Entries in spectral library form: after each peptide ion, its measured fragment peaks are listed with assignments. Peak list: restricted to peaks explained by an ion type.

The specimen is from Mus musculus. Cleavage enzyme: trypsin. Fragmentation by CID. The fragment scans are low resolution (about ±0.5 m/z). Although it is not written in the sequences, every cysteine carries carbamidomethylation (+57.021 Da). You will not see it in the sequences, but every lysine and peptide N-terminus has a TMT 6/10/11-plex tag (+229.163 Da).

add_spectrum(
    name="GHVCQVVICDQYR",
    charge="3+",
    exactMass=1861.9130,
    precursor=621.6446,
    ions=[(338.14,0.023,"y2"),(342.30,0.086,"b4++"),(406.39,0.487,"b5++"),(424.23,0.074,"b2"),(425.24,0.016,"b2 M+1"),(427.80,0.049,"y6++"),(455.87,1.000,"b6++"),(466.15,0.048,"y3"),(467.17,0.013,"y3 M+1"),(477.24,0.025,"y7++"),(505.37,0.731,"b7++"),(523.15,0.087,"b3"),(524.22,0.026,"b3 M+1"),(561.98,0.235,"b8++"),(581.23,0.081,"y4"),(582.17,0.040,"y4 M+1"),(590.62,0.025,"y9++"),(641.98,0.044,"b9++"),(683.17,0.051,"b4"),(684.15,0.018,"b4 M+1"),(741.13,0.275,"y5"),(742.17,0.095,"y5 M+1"),(854.19,0.401,"y6"),(855.31,0.215,"y6 M+1"),(910.25,0.032,"b6"),(911.26,0.017,"b6 M+1"),(953.22,0.300,"y7"),(954.22,0.156,"y7 M+1"),(1009.32,0.030,"b7"),(1010.34,0.012,"b7 M+1"),(1052.26,0.059,"y8"),(1053.36,0.041,"y8 M+1"),(1180.29,0.021,"y9"),(1181.29,0.011,"y9 M+1")]
)
Certainty: secure

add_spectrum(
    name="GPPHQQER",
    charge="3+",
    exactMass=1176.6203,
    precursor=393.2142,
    ions=[(175.14,0.090,"y1"),(192.72,0.098,"b2++"),(271.79,0.161,"y4-H2O++"),(280.63,0.032,"y4++"),(287.30,0.172,"b1"),(304.15,0.029,"y2"),(309.77,0.341,"b4++"),(373.65,0.346,"b5++"),(384.32,0.283,"b2"),(387.57,1.000,"parent-H2O+++"),(432.16,0.175,"y3"),(433.16,0.037,"y3 M+1"),(481.17,0.081,"b3"),(502.36,0.232,"b7++"),(560.14,0.505,"y4"),(561.01,0.121,"y4 M+1"),(618.24,0.100,"b4"),(697.14,0.038,"y5"),(698.13,0.015,"y5 M+1")]
)
Certainty: secure

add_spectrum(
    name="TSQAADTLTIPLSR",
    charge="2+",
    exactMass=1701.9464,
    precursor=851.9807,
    ions=[(303.19,0.037,"a1"),(331.16,0.088,"b1"),(418.23,0.072,"b2"),(472.15,0.563,"y4"),(473.21,0.235,"y4 M+1"),(518.23,0.035,"a3"),(528.22,0.055,"b3-H2O"),(546.29,0.237,"b3"),(547.32,0.089,"b3 M+1"),(585.27,0.091,"y5"),(589.22,0.039,"a4"),(617.22,0.246,"b4"),(686.31,0.095,"y6"),(687.30,0.124,"y13++"),(688.25,0.174,"b5"),(799.54,0.170,"y7"),(800.36,0.105,"y7 M+1"),(803.24,1.000,"b6"),(883.37,0.054,"y8-NH3"),(900.35,0.744,"y8"),(1086.36,0.120,"y10"),(1100.37,0.112,"b9-H2O"),(1101.53,0.170,"b9-NH3"),(1118.33,0.095,"b9"),(1157.50,0.091,"y11"),(1214.62,0.582,"b10-NH3"),(1231.43,0.130,"b10")]
)
Certainty: secure

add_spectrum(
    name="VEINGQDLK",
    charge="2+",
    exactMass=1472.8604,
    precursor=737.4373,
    ions=[(301.19,0.056,"a1"),(329.23,0.090,"b1"),(376.28,0.235,"y1"),(377.18,0.016,"y1 M+1"),(430.24,0.031,"a2"),(458.17,0.249,"b2"),(458.97,0.016,"b2 M+1"),(489.24,0.874,"y2"),(490.14,0.072,"y2 M+1"),(543.29,0.039,"a3"),(571.26,0.158,"b3"),(572.28,0.010,"b3 M+1"),(604.20,0.080,"y3"),(685.19,0.131,"b4"),(686.25,0.017,"b4 M+1"),(728.66,0.667,"parent-H2O++"),(742.28,0.024,"b5"),(789.31,0.132,"y5"),(790.44,0.021,"y5 M+1"),(870.30,0.068,"b6"),(871.21,0.014,"b6 M+1"),(903.31,0.231,"y6"),(904.25,0.022,"y6 M+1"),(968.27,0.028,"b7-NH3"),(985.41,1.000,"b7"),(1016.48,0.215,"y7"),(1098.50,0.144,"b8"),(1127.41,0.030,"y8-H2O"),(1128.38,0.011,"y8-H2O M+1"),(1145.44,0.199,"y8"),(1146.51,0.032,"y8 M+1")]
)
Certainty: secure